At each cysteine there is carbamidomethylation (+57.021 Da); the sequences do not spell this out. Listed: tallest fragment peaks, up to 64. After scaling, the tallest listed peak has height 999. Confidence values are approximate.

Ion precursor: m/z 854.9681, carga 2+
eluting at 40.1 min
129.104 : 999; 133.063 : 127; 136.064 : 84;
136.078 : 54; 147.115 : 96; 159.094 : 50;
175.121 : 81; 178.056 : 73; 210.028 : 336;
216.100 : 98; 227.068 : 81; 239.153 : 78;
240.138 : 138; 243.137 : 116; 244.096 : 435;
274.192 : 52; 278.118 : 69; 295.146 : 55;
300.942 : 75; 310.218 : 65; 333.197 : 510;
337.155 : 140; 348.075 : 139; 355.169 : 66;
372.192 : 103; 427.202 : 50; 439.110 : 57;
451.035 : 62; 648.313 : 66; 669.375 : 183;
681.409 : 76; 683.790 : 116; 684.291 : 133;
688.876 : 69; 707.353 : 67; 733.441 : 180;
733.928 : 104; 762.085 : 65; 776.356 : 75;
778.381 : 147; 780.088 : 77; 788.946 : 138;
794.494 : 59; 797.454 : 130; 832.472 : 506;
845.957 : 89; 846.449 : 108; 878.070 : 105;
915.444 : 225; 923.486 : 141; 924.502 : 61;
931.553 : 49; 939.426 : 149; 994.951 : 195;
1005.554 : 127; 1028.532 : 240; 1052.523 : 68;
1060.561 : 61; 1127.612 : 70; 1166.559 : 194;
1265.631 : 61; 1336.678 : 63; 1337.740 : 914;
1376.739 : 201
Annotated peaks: 147.115 y(1) | 333.197 y(2) | 707.353 y(6) | 778.381 y(7) | 915.444 y(8) | 1028.532 y(9) | 1127.612 y(10) | 1337.740 y(12) | 669.375 y(12) 2+ | 797.454 y(14) 2+ | 244.096 b(2) | 372.192 b(3) | 681.409 b(6) | 794.494 b(7) | 931.553 b(8) | 1376.739 b(13) | 688.876 b(13) 2+ | 129.104 y(1)-H2O | 788.946 y(14)-NH3 2+ | 227.068 b(2)-NH3 | 355.169 b(3)-NH3 | 216.100 a(2) | 845.957 p-H2O 2+ | 846.449 p-NH3 2+ | 310.218 internal PLV | 159.094 imm(W)
Call: DQKPLVIHATSADWK 0.99
Modified residues: none
Chemical formula: C77H121N21O23
Mass error: +15.9 ppm
Backbone bonds with an ion: 10 of 14
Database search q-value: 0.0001
Source protein: Quinol oxidase subunit 2 (qoxA, A0A1D2L6J8)
Residues whose order the peaks leave open: P4-L5, T10-D13
Another precursor seems to contribute: NTGTAVNLYQSGDVDR, 2+, precursor 855.42. Ions: 175.121 y(1) | 939.426 y(8) | 1052.523 y(9) | 1166.559 y(10) | 1265.631 y(11) | 1336.678 y(12)

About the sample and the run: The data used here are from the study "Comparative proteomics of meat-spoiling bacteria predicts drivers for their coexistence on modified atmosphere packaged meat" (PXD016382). The sample: material: bacterial cells; medium: meat simulation medium; time: exponential growth phase. Proteins were proteolysed with trypsin. Spectra from Q Exactive HF-X, fragmentation method HCD.